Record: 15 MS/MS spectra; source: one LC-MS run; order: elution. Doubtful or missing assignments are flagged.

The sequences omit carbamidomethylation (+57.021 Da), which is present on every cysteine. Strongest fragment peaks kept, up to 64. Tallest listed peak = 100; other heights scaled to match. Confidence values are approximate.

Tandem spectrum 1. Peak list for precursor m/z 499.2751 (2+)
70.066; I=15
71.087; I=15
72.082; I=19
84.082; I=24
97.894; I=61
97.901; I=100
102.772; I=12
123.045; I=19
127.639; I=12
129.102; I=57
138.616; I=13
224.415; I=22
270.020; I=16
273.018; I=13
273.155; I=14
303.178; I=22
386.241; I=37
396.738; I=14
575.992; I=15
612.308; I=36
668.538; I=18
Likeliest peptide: SGKLPPDQR - 90%
Share of listed intensity explained: 27%
Fragment annotation:
Imm-P	70.066
Imm-K-NH3	84.082
b3	273.155
y2	303.178
b4	386.241
y5	612.308

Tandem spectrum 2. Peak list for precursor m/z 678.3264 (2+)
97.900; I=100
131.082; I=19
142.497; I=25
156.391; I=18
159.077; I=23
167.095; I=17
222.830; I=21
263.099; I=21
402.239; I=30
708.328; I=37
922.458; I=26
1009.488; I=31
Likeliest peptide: ASSTSTLYSSHSK - 90%
Share of listed intensity explained: 37%
Fragment annotation:
a2	131.082
b2	159.077
y6	708.328
y8	922.458
y9	1009.488

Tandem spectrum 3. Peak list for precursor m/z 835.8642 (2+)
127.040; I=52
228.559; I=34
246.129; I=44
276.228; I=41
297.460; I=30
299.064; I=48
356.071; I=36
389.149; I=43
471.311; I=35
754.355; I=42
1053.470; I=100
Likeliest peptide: CLDTQPSDHGSPNSR - 60%; or none of these - 40%
Fragment annotation:
a2	246.129
b3	389.149
y7	754.355
y10	1053.470

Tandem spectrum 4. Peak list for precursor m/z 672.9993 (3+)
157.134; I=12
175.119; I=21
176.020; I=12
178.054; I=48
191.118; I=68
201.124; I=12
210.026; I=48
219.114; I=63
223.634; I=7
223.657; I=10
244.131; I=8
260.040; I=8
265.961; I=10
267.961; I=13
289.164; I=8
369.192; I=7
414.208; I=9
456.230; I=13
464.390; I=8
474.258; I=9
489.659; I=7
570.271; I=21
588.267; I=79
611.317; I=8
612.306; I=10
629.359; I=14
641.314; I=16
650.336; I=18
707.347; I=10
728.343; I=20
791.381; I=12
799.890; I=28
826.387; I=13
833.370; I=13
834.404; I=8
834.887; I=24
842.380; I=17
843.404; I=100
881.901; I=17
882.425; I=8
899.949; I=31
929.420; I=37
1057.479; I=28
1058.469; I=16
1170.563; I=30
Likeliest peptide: FAISGQDKLQSNSANSGHR - 99%
Share of listed intensity explained: 58%
Fragment annotation:
y1	175.119
a2	191.118
internal IS	201.124
b2	219.114
internal DK	244.131
y4	456.230
y5	570.271
y6	641.314
y13^2	707.347
y7	728.343
y15-NH3^2	791.381
y15^2	799.890
y16-H2O^2	834.404
y16-NH3^2	834.887
y8	842.380
y16^2	843.404
y17^2	899.949
y9	929.420
y10	1057.479
y11	1170.563

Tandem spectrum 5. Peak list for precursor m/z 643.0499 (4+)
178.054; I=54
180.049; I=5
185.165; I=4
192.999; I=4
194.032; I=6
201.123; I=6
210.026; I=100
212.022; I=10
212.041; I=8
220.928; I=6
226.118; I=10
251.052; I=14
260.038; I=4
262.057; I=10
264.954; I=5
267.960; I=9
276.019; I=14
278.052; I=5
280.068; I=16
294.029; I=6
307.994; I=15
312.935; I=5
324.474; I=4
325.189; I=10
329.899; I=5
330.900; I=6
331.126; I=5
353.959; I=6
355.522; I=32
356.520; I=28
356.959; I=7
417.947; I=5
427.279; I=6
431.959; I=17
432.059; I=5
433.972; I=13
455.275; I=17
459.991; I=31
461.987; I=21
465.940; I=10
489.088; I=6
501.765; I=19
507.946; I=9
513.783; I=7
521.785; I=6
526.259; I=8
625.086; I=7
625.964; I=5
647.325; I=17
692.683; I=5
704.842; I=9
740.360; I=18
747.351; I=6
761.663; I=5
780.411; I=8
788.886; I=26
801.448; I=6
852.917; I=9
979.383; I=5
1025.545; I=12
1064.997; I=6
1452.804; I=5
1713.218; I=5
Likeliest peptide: SGGEYGDKAGAPADYQPGFRGGAGGAR - 90%
Share of listed intensity explained: 15%; Taxon: Arabidopsis thaliana
Fragment annotation:
b4	331.126
y11^2	501.765
y16^3	526.259
y13^2	647.325
y14^2	704.842
y15^2	740.360
y16^2	788.886
y18^2	852.917

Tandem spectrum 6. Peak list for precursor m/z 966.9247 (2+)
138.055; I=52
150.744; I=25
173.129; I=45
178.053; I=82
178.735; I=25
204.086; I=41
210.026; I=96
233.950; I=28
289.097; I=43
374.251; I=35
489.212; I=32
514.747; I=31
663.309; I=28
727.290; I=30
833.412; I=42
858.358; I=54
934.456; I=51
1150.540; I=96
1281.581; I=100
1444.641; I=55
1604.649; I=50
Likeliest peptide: SIQCYMSETGASEDKAR - 90%
Share of listed intensity explained: 58%
Fragment annotation:
a2	173.129
internal QC	289.097
y3	374.251
b4	489.212
y8	833.412
y15-NH3^2	858.358
y9	934.456
y11	1150.540
y12	1281.581
y13	1444.641
y14	1604.649

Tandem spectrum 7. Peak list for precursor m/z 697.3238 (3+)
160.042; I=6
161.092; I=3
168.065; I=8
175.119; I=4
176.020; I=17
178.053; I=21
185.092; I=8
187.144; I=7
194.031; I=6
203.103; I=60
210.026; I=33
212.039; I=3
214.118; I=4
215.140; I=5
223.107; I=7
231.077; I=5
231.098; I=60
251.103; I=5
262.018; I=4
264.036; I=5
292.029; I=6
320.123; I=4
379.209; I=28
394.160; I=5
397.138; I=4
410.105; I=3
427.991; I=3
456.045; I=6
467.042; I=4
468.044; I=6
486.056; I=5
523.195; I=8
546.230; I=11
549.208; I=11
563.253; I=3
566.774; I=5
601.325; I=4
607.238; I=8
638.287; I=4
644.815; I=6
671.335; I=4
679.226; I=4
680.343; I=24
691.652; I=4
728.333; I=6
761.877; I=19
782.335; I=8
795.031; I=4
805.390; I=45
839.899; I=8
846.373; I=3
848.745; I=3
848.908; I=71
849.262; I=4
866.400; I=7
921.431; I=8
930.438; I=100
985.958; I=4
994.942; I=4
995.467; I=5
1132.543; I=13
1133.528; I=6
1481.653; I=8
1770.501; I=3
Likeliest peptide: TEYSSYARPGPVGSGSDFGR - 99%
Share of listed intensity explained: 65%
Fragment annotation:
y1	175.119
a2	203.103
internal YS-CO	223.107
b2	231.098
internal YS	251.103
internal DFG	320.123
y3	379.209
b3	394.160
y5-H2O	563.253
y12^2	566.774
y6	638.287
y13^2	644.815
y14-H2O^2	671.335
y14^2	680.343
p-NH3^3	691.652
y15^2	761.877
y8	782.335
y16^2	805.390
y17-H2O^2	839.899
y17^2	848.908
y18-H2O^2	921.431
y18^2	930.438
y19-H2O^2	985.958
y12	1132.543

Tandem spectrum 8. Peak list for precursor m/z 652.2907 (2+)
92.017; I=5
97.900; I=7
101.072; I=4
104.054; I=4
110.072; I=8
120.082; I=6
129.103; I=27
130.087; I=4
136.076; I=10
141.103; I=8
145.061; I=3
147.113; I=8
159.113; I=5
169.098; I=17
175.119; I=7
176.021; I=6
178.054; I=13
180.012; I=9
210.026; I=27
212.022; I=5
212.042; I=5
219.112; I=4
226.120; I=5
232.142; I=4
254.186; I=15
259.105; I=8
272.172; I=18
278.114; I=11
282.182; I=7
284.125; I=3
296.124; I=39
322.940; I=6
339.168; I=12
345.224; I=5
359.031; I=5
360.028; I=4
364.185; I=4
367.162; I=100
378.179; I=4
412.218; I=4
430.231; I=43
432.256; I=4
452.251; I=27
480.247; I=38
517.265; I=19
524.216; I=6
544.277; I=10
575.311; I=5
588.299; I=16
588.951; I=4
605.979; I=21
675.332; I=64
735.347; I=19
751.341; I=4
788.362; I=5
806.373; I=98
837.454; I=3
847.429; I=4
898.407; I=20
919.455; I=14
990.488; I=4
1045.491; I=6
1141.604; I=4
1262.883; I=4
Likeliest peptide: SGNFYCTELGR - 90%
Share of listed intensity explained: 10%
Fragment annotation:
Imm-F	120.082
Imm-Y	136.076
b2	145.061
y1	175.119
y2	232.142
b3	259.105
y3	345.224
y5	575.311
y6	735.347
y7	898.407
y8	1045.491

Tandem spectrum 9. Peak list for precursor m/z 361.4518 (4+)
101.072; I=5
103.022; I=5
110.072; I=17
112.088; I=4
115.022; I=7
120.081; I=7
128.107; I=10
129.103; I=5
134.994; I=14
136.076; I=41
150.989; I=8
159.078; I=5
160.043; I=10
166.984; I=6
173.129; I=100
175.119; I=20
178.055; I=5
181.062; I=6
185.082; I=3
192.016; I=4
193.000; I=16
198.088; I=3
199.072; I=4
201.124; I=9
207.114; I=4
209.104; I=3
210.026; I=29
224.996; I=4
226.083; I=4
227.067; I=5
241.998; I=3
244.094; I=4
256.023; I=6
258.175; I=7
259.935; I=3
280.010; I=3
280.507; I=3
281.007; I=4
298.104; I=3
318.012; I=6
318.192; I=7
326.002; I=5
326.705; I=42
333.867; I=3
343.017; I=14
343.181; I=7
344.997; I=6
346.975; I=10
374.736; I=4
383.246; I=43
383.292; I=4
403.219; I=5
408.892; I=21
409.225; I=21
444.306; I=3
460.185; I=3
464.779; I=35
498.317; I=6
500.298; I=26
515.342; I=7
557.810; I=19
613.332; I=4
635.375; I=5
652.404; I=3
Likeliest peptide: SIQDAYIHAIRR - 99%
Share of listed intensity explained: 59%
Fragment annotation:
Imm-Q	101.072
Imm-H	110.072
Imm-R-NH3	112.088
Imm-Y	136.076
a2	173.129
y1	175.119
b2	201.124
internal HA	209.104
internal QD	244.094
y4^2	258.175
y5-NH3^2	318.192
y5^2	326.705
y8^3	333.867
y6-NH3^2	374.736
y6^2	383.246
y3	444.306
y7^2	464.779
y4-NH3	498.317
y8^2	500.298
y4	515.342
y9^2	557.810
y10-NH3^2	613.332
y5-NH3	635.375
y5	652.404

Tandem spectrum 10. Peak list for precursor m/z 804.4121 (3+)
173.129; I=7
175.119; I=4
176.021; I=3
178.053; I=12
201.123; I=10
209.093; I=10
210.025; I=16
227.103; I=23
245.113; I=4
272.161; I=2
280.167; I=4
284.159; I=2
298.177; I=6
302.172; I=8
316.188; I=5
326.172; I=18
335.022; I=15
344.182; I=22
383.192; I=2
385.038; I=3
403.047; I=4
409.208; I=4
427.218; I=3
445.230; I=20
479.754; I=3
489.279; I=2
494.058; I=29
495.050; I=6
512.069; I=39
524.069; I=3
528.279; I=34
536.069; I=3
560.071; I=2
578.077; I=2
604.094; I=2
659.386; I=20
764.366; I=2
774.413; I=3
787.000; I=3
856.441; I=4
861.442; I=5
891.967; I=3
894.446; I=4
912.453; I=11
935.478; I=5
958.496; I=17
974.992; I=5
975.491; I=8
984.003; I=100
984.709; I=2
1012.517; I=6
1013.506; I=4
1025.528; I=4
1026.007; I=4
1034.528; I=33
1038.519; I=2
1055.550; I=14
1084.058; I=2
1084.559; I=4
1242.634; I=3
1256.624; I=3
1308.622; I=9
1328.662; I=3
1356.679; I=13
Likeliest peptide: [+42.0106]-TTVTPSAGRELSNPPSDGISNLR - 99%
Share of listed intensity explained: 68%; Taxon: Arabidopsis thaliana
Fragment annotation:
internal TV-CO	173.129
y1	175.119
internal TV	201.123
b2-H2O	227.103
b2	245.113
internal VTP-H2O	280.167
internal TVT-H2O	284.159
internal VTP	298.177
internal TVT	302.172
a3	316.188
b3-H2O	326.172
b3	344.182
b4-H2O	427.218
b4	445.230
y9^2	479.754
y4	489.279
y10^2	528.279
y6	659.386
y7	774.413
y16^2	856.441
y8	861.442
y17^2	891.967
y18^2	935.478
y9	958.496
y19-H2O^2	974.992
y19-NH3^2	975.491
y19^2	984.003
y20-H2O^2	1025.528
y20-NH3^2	1026.007
y20^2	1034.528
y10-NH3	1038.519
y10	1055.550
y21^2	1084.058
y21^2 M+1	1084.559
b12	1242.634
y12	1256.624
b13	1356.679

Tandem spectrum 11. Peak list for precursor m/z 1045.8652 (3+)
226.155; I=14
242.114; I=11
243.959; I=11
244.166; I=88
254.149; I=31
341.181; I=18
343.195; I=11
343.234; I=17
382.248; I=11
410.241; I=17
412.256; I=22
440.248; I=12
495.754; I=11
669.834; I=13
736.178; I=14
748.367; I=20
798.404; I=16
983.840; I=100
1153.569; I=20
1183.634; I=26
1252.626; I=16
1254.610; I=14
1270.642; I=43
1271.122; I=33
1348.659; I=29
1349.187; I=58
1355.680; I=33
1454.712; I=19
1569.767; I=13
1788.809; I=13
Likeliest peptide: VSPGVGVGGTDQEGVVKDVGDGSYAVTYVVPK - 90%
Share of listed intensity explained: 53%
Fragment annotation:
y2-H2O	226.155
internal SPG	242.114
y2	244.166
internal PGV	254.149
b4	341.181
internal VKD	343.195
y3	343.234
internal PGVGV	410.241
a5	412.256
b5	440.248
y13-NH3^2	669.834
y11	1183.634
y25^2	1270.642
y27^2	1348.659
y13	1355.680
y15	1569.767

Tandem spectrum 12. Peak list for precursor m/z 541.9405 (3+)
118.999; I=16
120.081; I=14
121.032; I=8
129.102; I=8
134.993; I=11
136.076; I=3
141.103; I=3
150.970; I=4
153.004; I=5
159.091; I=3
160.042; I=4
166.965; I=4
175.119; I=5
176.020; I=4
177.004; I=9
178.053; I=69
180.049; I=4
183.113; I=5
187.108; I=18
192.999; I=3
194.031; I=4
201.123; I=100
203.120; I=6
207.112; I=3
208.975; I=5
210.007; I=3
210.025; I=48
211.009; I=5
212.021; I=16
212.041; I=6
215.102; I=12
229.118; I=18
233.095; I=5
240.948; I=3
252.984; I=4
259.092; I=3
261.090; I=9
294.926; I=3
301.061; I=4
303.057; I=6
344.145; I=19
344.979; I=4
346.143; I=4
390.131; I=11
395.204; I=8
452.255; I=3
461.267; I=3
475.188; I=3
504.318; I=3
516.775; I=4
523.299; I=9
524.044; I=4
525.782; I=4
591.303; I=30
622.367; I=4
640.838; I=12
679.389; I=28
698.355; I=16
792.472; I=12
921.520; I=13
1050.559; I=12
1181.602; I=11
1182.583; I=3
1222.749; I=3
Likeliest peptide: DLDVMEELGVKGYR - 99%
Share of listed intensity explained: 55%
Fragment annotation:
Imm-Y	136.076
y1	175.119
internal DV-CO	187.108
a2	201.123
internal DV	215.102
b2	229.118
internal ME-CO	233.095
internal EE	259.092
internal ME	261.090
b3	344.145
internal DVM	346.143
internal MEE	390.131
y3	395.204
y8-H2O^2	452.255
y8^2	461.267
internal DVME	475.188
y9-H2O^2	516.775
y4	523.299
y9^2	525.782
y10^2	591.303
y5	622.367
y11^2	640.838
y6	679.389
y12^2	698.355
y7	792.472
y8	921.520
y9	1050.559
y10	1181.602

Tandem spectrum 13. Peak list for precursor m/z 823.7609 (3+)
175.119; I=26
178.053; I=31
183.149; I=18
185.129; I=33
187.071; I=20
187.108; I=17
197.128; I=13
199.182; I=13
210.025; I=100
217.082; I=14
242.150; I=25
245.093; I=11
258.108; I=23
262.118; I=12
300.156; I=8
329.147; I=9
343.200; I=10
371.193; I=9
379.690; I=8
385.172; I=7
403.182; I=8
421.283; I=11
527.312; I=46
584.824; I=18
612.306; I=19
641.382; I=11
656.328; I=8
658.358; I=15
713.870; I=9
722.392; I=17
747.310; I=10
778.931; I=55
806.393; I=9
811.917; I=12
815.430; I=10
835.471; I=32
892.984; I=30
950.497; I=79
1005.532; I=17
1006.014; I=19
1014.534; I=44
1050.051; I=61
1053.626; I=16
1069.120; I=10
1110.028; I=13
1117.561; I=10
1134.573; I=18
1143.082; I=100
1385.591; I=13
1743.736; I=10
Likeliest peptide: ALGEAQDDILQFDAPVLINRDR - 99%
Share of listed intensity explained: 66%
Fragment annotation:
y1	175.119
b2	185.129
internal GE	187.071
internal PV	197.128
b3	242.150
internal GEA	258.108
internal LGE	300.156
internal EAQ	329.147
a4	343.200
b4	371.193
y9^2	527.312
y10^2	584.824
y11^2	658.358
y12-NH3^2	713.870
y12^2	722.392
y13^2	778.931
y14^2	835.471
y15^2	892.984
y16^2	950.497
y17-H2O^2	1005.532
y17-NH3^2	1006.014
y17^2	1014.534
y18^2	1050.051
y9	1053.626
y20-NH3^2	1134.573
y20^2	1143.082

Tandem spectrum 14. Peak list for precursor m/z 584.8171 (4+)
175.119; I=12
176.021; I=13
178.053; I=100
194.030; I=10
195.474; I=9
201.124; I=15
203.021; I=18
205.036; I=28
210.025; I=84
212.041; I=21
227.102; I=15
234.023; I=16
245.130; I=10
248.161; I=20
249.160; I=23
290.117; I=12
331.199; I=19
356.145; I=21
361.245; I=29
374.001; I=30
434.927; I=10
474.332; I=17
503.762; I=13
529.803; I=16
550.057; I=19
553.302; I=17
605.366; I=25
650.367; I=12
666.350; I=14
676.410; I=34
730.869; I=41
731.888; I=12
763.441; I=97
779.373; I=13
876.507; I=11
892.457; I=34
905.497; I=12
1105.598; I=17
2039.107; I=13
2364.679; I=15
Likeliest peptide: IKDGETKVFSPEEISAMILTK - 90%
Share of listed intensity explained: 36%
Fragment annotation:
y2	248.161
internal SAM	290.117
internal PEE	356.145
y3	361.245
y4	474.332
b10^2	553.302
y5	605.366
b12^2	666.350
y6	676.410
b13^2	730.869
y7	763.441
b10	1105.598

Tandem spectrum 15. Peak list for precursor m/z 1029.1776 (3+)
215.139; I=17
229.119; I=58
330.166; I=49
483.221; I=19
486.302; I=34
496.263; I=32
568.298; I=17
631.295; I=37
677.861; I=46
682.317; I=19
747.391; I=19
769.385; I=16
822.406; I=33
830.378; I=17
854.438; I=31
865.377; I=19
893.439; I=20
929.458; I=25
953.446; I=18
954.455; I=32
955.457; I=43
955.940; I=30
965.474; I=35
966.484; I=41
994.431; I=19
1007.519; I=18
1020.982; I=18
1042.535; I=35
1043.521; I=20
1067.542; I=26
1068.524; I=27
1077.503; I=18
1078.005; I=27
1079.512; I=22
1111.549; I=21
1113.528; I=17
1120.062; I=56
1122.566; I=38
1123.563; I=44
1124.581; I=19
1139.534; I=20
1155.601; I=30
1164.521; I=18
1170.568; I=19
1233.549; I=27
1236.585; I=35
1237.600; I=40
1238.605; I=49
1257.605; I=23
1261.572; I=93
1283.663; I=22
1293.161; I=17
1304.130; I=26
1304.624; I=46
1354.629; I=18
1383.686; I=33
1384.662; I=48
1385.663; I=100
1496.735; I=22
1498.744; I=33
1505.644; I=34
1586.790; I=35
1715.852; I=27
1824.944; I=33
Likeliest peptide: ICRTPSDVILQALLDEPGIEGDNMVDSK - 90%
Share of listed intensity explained: 24%; Taxon: Arabidopsis thaliana
Fragment annotation:
y12^2	631.295
b12^2	677.861
b7	830.378
y8	865.377
b8	929.458
y9	994.431
b9	1042.535
y21-NH3^2	1120.062
b10	1155.601
y11	1164.521
y12	1261.572
b11	1283.663
y14	1505.644
b16	1824.944

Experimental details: Organism: Arabidopsis thaliana. Proteolysis was carried out with trypsin. The instrument used was Q Exactive.